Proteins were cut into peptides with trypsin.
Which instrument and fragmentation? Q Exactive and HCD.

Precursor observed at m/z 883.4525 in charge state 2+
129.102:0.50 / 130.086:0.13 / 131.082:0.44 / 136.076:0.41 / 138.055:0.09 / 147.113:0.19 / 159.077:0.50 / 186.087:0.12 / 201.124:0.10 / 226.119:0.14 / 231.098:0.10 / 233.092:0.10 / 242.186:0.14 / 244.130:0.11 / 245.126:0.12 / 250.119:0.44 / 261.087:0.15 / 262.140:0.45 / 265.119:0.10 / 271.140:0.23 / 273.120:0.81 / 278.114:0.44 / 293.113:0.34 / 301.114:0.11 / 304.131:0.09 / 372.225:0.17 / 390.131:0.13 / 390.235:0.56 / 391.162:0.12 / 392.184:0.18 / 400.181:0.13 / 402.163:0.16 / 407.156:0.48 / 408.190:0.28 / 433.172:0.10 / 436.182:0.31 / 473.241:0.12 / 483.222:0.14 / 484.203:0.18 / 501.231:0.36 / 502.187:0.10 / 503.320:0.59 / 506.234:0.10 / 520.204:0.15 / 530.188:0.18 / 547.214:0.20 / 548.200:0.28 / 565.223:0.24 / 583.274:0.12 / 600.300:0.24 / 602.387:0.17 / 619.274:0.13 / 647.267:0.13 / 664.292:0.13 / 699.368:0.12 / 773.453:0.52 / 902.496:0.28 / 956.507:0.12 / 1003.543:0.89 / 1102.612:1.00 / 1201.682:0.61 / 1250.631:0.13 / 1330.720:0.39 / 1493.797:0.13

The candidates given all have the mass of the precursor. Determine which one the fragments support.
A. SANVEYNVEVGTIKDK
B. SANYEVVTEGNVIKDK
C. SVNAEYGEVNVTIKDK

The answer is B.

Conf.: 99%
Explained peaks: 147.113 [y1], 262.140 [y2], 390.235 [y3], 503.320 [y4], 602.387 [y5], 773.453 [y7], 902.496 [y8], 1003.543 [y9], 1102.612 [y10], 1201.682 [y11], 1330.720 [y12], 1493.797 [y13], 159.077 [b2], 273.120 [b3], 436.182 [b4], 565.223 [b5], 664.292 [b6], 129.102 [y1-H2O], 130.086 [y1-NH3], 244.130 [y2-H2O], 372.225 [y3-H2O], 547.214 [b5-H2O], 548.200 [b5-NH3], 647.267 [b6-NH3], 131.082 [a2], 245.126 [a3], 408.190 [a4], 186.087 [AN internal], 201.124 [VT internal], 231.098 [TE internal], 242.186 [IK internal], 250.119 [NY-CO internal], 265.119 [YE-CO internal], 271.140 [GNV internal], 278.114 [NY internal], 293.113 [YE internal], 301.114 [EGN internal], 392.184 [YEV internal], 400.181 [EGNV internal], 402.163 [TEGN internal], 407.156 [NYE internal], 136.076 [Imm-Y]